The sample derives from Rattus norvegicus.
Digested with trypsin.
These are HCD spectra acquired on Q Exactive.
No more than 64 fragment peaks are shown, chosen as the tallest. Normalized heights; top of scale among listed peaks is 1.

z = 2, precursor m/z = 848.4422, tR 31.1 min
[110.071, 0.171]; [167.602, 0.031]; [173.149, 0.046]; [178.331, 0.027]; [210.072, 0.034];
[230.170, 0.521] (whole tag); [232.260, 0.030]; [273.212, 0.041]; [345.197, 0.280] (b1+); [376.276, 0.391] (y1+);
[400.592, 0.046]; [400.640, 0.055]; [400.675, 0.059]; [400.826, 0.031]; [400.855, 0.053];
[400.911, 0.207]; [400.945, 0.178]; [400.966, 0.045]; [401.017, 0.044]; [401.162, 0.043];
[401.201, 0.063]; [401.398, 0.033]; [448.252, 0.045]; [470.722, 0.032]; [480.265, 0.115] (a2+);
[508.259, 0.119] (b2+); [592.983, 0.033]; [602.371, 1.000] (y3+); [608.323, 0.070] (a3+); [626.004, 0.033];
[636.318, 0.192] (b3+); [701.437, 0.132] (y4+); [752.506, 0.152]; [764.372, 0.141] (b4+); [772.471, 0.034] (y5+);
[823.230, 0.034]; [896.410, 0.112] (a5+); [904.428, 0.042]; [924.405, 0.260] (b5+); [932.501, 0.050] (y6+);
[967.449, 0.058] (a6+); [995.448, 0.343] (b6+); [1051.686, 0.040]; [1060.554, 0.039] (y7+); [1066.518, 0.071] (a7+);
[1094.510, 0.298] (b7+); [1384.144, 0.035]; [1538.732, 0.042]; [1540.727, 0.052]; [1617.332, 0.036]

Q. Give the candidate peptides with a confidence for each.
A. (+229.16)-DYQQC(+57.02)AVPEK(+229.16)
Match confidence: firm, 99%
Lower-ranked matches: none

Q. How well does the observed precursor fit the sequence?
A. The calculated m/z comes out at 848.4425, for an error of -0.3 ppm.